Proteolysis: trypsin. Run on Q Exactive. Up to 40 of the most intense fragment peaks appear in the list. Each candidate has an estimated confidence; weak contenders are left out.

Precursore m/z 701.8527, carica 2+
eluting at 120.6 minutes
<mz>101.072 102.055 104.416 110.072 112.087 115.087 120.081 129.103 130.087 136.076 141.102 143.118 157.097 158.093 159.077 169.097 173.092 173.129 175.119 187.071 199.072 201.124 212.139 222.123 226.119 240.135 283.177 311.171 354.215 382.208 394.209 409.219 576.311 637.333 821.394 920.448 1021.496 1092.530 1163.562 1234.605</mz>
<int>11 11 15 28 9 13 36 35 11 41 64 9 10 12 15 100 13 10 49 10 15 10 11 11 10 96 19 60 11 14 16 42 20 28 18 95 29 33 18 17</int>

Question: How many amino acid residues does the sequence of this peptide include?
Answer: Length: 14 residues.

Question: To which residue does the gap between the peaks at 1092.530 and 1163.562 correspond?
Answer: Gap 71.032: alanine (A), residue mass 71.037.

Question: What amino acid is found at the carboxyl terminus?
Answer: R, arginine.

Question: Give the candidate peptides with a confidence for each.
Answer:
1. APAAATPADLDAYR	99%

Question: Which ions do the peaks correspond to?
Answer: 112.087: imm(R-NH3); 136.076: imm(Y); 141.102: a2; 158.093: y1-NH3; 159.077: internal AD-CO; 169.097: b2; 173.092: internal AT; 175.119: y1; 187.071: internal AD; 212.139: a3; 222.123: b3-H2O; 240.135: b3; 283.177: a4; 311.171: b4; 354.215: a5; 382.208: b5; 409.219: y3; 637.333: y5; 920.448: y8; 1021.496: y9; 1092.530: y10; 1163.562: y11; 1234.605: y12

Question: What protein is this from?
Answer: Lytic murein transglycosylase (L490_3399, A0ABR4RFE2), residues 27 to 40.

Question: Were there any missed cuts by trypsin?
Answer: No, none.